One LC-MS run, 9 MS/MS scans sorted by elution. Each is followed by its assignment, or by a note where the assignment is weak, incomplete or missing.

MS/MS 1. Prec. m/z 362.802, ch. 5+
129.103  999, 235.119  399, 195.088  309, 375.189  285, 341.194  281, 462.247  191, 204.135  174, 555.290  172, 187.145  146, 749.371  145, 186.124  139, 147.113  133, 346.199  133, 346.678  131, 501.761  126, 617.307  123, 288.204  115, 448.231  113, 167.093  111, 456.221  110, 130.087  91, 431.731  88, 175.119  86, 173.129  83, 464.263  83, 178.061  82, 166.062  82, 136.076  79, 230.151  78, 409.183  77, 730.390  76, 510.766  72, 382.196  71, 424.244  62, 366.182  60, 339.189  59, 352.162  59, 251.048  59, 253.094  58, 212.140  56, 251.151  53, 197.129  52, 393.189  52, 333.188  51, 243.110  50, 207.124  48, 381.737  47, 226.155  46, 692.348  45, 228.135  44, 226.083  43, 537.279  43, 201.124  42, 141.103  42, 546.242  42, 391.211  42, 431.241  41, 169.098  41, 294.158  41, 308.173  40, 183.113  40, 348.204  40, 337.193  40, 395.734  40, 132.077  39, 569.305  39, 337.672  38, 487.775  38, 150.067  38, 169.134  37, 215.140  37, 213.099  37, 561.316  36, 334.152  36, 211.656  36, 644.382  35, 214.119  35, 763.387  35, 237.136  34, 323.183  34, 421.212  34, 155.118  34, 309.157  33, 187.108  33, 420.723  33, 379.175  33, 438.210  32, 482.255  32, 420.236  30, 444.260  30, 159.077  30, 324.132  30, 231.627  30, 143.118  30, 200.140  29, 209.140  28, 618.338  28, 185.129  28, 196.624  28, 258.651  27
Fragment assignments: nothing assigned
Proposed peptides: no reliable match

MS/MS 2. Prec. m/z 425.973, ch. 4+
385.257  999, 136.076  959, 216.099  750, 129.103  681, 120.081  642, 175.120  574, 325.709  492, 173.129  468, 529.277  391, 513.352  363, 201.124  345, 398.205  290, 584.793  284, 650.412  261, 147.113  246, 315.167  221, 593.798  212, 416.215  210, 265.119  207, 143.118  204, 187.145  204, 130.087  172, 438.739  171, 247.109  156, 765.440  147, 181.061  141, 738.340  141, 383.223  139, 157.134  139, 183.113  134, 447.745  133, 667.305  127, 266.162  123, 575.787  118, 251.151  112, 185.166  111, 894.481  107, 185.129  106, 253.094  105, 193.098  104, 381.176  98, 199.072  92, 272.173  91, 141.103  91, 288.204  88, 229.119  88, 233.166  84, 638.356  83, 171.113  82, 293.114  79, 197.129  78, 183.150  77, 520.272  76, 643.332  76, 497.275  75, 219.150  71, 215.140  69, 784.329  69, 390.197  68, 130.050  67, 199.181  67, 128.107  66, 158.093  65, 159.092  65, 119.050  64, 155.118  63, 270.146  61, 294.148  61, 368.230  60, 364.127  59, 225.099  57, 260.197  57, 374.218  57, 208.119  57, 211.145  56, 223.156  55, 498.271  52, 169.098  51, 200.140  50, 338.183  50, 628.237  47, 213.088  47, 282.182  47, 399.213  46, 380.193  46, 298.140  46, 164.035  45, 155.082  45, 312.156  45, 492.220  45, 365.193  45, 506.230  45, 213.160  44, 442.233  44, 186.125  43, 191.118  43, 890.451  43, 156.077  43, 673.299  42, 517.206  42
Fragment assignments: nothing assigned
Proposed peptides: no confident match

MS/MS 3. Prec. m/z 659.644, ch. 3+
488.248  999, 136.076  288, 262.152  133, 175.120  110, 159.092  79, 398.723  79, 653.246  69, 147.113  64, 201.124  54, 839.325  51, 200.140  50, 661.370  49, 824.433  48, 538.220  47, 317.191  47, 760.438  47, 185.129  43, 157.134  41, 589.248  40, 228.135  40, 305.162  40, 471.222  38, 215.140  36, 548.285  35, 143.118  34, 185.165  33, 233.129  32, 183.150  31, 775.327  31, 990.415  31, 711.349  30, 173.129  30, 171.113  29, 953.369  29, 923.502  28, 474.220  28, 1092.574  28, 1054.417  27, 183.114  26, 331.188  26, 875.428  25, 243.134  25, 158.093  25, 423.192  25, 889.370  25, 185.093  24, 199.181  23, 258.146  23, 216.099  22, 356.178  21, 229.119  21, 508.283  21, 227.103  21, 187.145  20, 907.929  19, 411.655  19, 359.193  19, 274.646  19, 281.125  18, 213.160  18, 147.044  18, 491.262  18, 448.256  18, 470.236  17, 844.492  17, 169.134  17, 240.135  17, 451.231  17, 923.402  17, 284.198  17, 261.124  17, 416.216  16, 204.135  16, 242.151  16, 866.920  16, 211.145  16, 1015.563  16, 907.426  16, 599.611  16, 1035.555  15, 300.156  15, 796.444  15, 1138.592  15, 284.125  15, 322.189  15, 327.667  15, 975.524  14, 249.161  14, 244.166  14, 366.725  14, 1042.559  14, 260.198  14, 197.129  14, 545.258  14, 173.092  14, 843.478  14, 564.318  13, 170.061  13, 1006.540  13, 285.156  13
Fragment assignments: nothing assigned
Proposed peptides: no confident match

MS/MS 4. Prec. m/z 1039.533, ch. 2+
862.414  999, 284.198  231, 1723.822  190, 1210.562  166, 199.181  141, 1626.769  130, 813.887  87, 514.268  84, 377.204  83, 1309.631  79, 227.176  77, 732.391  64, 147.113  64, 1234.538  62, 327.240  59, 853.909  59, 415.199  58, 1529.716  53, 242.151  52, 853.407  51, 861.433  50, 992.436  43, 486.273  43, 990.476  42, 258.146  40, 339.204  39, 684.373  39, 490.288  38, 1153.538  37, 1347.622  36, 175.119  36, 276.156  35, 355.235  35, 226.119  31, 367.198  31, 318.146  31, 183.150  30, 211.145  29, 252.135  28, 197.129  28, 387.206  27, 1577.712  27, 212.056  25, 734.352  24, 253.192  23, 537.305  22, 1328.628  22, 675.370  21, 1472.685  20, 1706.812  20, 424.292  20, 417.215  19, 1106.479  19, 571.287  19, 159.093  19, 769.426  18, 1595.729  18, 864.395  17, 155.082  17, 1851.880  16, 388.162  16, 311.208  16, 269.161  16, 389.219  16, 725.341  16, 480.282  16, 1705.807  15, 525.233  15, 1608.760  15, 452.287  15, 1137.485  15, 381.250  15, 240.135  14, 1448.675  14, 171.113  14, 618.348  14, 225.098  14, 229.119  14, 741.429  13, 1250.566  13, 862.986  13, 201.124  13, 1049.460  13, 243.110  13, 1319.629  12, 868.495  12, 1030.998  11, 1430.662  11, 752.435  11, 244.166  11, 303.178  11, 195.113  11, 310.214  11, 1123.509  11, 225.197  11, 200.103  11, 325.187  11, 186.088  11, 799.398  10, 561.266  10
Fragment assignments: nothing assigned
Proposed peptides: unknown

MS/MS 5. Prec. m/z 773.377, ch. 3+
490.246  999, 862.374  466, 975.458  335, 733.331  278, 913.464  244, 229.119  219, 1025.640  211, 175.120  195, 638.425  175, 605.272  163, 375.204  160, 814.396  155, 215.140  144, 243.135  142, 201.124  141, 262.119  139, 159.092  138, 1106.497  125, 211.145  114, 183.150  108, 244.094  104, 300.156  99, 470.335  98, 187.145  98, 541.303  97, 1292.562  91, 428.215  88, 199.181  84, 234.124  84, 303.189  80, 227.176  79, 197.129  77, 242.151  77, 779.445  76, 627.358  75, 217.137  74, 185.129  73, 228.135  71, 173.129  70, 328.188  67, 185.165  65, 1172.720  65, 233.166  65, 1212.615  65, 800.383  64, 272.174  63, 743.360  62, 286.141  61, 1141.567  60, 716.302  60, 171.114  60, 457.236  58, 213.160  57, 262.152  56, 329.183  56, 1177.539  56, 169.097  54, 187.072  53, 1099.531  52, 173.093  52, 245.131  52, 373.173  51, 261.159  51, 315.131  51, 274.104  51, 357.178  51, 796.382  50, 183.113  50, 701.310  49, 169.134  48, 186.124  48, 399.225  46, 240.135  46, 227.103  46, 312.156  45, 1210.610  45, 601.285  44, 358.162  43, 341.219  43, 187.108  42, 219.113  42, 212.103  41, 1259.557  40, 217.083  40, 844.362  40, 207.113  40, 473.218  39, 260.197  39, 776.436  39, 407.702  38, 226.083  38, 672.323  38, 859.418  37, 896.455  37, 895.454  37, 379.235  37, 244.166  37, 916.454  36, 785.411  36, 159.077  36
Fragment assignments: nothing assigned
Proposed peptides: unknown

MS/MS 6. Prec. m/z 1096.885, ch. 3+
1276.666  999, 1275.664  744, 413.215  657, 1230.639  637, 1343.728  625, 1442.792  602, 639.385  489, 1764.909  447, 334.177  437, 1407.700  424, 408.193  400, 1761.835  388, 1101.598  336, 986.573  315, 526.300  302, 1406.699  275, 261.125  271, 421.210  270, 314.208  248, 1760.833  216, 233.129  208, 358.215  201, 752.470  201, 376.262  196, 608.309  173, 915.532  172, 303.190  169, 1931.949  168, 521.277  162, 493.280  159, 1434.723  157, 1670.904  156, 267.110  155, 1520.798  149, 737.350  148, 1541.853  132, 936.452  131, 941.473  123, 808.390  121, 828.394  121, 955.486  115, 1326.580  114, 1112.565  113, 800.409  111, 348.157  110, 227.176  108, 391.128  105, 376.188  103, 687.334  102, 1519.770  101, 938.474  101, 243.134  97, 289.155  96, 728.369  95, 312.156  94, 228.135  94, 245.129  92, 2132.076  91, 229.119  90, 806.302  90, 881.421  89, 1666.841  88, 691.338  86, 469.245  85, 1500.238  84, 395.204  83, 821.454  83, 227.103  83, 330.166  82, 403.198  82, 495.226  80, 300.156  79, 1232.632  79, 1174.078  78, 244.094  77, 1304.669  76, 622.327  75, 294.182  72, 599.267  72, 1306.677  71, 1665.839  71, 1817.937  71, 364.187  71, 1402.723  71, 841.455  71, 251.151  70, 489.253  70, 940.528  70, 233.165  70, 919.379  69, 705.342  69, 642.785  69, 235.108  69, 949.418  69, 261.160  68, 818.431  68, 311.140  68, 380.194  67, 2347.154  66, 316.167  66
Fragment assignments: 413.215 is y3, 526.300 is y4, 639.385 is y5, 752.470 is y6, 915.532 is y7, 986.573 is y8, 1101.598 is y9, 1230.639 is y10, 1343.728 is y11, 1442.792 is y12, 1541.853 is y13, 1670.904 is y14, 1817.937 is y15, 2347.154 is y20, 1174.078 is y20^2, 334.177 is b3, 421.210 is b4, 828.394 is b7, 941.473 is b8, 395.204 is y3-18, 316.167 is b3-18, 403.198 is b4-18, 312.156 is internal ITD-18, 330.166 is internal ITD, 348.157 is internal SPY, 364.187 is internal YLS, 380.194 is internal LHE, 391.128 is internal NM[+15.9949]E, 408.193 is internal PYF, 493.280 is internal LLHE, 495.226 is internal SPYF, 521.277 is internal PYFI, 622.327 is internal PYFIT, 737.350 is internal PYFITD
Proposed peptides: {"GYLSPYFITDAQNM[+15.9949]EVVLEDAYILLHEK isolated at M+1": "confident, 98%"}
Monoisotopic mass: 3286.6108 Da | Explained intensity: 44%

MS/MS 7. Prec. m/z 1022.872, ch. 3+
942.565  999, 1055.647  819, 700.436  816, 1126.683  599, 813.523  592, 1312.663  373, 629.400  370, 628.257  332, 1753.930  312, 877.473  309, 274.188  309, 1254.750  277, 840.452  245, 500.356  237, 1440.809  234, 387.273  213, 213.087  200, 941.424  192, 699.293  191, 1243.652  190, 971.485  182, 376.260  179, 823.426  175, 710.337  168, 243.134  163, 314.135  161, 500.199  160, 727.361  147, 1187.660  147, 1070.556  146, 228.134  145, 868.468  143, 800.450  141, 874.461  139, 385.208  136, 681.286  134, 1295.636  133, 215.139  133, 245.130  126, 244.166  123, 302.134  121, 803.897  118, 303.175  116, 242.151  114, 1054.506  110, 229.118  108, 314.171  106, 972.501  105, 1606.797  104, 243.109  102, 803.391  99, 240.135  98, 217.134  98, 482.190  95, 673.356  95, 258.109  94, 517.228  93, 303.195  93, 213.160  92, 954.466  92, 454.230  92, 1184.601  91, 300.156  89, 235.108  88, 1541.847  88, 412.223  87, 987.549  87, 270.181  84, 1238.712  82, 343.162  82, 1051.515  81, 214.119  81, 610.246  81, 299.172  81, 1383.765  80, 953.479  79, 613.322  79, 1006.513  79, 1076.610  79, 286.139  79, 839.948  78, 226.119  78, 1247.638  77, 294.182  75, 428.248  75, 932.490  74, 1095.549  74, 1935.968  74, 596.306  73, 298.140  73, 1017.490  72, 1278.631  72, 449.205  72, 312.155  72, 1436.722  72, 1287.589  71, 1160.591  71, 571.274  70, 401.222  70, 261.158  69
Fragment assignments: 274.188 is y2, 387.273 is y3, 500.356 is y4, 629.400 is y5, 700.436 is y6, 813.523 is y7, 942.565 is y8, 1055.647 is y9, 1126.683 is y10, 1254.750 is y11, 1440.809 is y13, 1541.847 is y14, 1753.930 is y16, 877.473 is y16^2, 270.181 is b3, 385.208 is b4, 613.322 is b6, 727.361 is b7, 840.452 is b8, 971.485 is b9, 1070.556 is b10, 1184.601 is b11, 1312.663 is b12, 868.468 is y16-18^2, 932.490 is y17-18^2, 710.337 is b7-17, 823.426 is b8-17, 953.479 is b9-18, 954.466 is b9-17, 1295.636 is b12-17, 213.087 is internal PD, 213.160 is internal LV, 214.119 is internal VN, 215.139 is internal LE-28, 226.119 is internal QP, 228.134 is internal NL, 229.118 is internal DL, 243.109 is internal NQ, 243.134 is internal LE, 258.109 is internal EQ, 314.135 is internal PDT, 314.171 is internal ALE, 343.162 is internal LDN, 500.199 is internal PDTGE, 628.257 is internal PDTGEQ
Proposed peptides: {"LGVDLDNLMVNQPDTGEQALEIAELLVR isolated at M+1": "confident, 99%"}
Monoisotopic mass: 3064.5751 Da | Explained intensity: 66%

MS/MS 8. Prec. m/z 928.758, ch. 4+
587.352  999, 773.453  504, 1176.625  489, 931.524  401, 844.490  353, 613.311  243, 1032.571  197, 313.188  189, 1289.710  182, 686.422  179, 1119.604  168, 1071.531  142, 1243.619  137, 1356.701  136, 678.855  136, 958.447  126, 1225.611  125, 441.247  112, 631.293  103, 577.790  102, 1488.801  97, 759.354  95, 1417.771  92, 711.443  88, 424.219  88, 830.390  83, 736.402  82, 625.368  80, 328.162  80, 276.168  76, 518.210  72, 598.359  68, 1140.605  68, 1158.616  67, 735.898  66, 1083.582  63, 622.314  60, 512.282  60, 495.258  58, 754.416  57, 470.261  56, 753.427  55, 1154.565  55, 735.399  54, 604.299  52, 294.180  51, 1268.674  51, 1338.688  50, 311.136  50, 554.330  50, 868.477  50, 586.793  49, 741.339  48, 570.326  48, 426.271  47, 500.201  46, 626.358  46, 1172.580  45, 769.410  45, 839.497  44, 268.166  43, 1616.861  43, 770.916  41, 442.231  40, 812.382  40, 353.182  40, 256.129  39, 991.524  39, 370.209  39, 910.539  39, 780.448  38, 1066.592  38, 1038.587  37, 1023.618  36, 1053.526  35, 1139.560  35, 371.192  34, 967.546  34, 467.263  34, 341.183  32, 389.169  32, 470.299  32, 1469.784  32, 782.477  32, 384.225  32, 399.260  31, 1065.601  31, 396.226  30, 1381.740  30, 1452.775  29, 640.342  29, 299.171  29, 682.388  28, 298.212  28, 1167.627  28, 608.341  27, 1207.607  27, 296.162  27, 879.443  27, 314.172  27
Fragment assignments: 686.422 is y6, 622.314 is b6, 879.443 is b8, 1176.625 is b11, 313.188 is y3-18, 314.172 is y3-17, 426.271 is y4-18, 782.477 is y7-17, 839.497 is y8-17, 311.136 is b4-18, 604.299 is b6-18, 353.182 is b7-18^2, 1158.616 is b11-18
Proposed peptides: {"PSGSRHTRLSPPPSVSVLDGEIITEELGLLEISPK isolated at M+1": "doubtful, 25%", "AKIELSTTLTTDINLPFLTADASGPKHFTHTLTR isolated at M+1": "doubtful, 15%"}

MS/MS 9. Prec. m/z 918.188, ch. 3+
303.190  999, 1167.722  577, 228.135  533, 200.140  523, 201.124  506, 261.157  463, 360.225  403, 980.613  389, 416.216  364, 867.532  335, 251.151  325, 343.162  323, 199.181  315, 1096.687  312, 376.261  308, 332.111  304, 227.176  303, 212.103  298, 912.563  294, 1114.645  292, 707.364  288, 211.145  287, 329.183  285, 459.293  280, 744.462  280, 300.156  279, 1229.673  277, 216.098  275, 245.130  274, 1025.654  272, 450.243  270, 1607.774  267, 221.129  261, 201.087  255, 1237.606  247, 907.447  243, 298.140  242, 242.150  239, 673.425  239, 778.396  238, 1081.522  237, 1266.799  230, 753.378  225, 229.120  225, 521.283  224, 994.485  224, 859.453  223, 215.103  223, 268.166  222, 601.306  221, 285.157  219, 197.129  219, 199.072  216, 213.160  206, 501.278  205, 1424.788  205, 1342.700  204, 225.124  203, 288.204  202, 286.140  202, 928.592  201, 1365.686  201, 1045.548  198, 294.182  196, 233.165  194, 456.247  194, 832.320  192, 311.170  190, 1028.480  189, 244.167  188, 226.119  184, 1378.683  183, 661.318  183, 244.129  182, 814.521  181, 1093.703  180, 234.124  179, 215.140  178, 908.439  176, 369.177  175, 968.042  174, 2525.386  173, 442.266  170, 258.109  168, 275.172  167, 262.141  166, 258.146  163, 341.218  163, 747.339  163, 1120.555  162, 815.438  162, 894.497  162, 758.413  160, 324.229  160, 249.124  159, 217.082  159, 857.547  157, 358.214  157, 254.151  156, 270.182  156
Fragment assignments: 261.157 is y2, 360.225 is y3, 459.293 is y4, 673.425 is y6, 744.462 is y7, 857.547 is y8, 928.592 is y9, 1114.645 is y11, 329.183 is b4, 244.129 is y2-17, 442.266 is y4-17, 254.151 is b3-18, 311.170 is b4-18, 244.167 is a3
Proposed peptides: {"IASGGKPLLIISEDIEGEALATLVVNK isolated at M+2": "fairly confident, 90%"}
Monoisotopic mass: 2749.5477 Da | Explained intensity: 14%

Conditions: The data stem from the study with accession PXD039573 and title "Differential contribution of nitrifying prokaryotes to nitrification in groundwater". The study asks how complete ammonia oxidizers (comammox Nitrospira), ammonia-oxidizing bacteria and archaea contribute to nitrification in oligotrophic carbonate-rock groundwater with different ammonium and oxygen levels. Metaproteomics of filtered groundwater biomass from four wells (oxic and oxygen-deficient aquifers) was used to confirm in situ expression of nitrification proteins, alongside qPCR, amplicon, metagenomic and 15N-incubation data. Sample details: material: groundwater filter biomass (0.2 µm); setting: karstic carbonate rock aquifer groundwater; extract: phenol-chloroform protein extract, in-gel tryptic digest. Cleaved with trypsin. Spectra from Q Exactive HF, fragmentation method HCD.